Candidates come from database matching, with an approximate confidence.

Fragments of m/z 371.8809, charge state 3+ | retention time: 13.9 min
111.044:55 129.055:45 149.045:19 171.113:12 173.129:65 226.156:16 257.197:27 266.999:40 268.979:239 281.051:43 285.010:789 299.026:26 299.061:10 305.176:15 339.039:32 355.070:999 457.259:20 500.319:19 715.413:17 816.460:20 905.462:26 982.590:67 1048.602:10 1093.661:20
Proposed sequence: SIPTSQPKQK [good]
Modified residues: none; Calculated monoisotopic mass: 1112.6190 Da; Precursor error: +1.7 ppm; Share of listed intensity explained: 6%; Protein: Protein maestro (MRO, Q9BYG7); Protein positions: 14-23; Protein's organism: Homo sapiens
Assignments: 500.32 (y4); 715.41 (y6 +SQ); 816.46 (y7 +T); 457.26 (y8^2+ +P); 305.18 (y8^3+); 173.13 (a2)

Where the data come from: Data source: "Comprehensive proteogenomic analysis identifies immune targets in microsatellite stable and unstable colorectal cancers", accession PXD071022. Material from Homo sapiens was analysed. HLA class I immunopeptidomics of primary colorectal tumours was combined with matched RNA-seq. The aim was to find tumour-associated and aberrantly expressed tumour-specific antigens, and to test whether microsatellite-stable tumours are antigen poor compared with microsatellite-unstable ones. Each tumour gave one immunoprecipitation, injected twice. Conditions of this sample: material: primary tumor tissue (colon); clinical group: colorectal adenocarcinoma; extract: HLA class I peptides (W6/32 immunoprecipitation). A protease was not used on the sample before the peptides were measured. Instrument for these spectra: Orbitrap Ascend.